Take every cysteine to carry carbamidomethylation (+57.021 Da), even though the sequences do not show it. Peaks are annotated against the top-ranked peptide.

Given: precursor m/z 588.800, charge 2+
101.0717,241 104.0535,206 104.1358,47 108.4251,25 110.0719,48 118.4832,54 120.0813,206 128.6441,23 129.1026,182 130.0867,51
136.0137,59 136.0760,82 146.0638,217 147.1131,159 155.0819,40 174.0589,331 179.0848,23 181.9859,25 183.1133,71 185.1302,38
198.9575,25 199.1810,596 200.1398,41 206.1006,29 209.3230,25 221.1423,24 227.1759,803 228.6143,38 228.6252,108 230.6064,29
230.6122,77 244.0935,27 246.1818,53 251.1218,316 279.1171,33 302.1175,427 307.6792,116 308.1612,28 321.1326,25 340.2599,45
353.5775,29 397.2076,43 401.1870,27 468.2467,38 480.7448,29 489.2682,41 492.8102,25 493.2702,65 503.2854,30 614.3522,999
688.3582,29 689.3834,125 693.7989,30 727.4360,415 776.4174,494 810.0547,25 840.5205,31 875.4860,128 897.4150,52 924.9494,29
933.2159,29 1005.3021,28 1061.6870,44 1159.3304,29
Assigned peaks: 101.07 Imm-Q; 104.05 Imm-M; 129.10 y1-18; 130.09 y1-17; 146.06 a1; 147.11 y1; 174.06 b1; 246.18 y2; 302.12 b2; 401.19 b3; 489.27 y4; 493.27 y9-18^2; 689.38 y6; 776.42 y7; 875.49 y8
Peptide: [+42.0106]-MQVSSLNEVK (almost certain, 99%)
Molecular formula: C49H85N13O18S
Theoretical neutral mass: 1175.5856 Da
Cleavages seen: 7 of 9
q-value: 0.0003
From protein: Nucleolar protein 10 (Nol10, Q5RJG1)
Measured neutral mass: 1175.585 Da
Residues the ladder does not order: S5-L6, N7-E8

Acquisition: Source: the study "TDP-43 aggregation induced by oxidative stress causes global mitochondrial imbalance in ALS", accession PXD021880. The sample was obtained from Mus musculus. Proteins were proteolysed with trypsin. These spectra were measured on Q Exactive HF. Peaks come from MaxQuant's processed lists, in which most multiply charged fragments are given as 1+.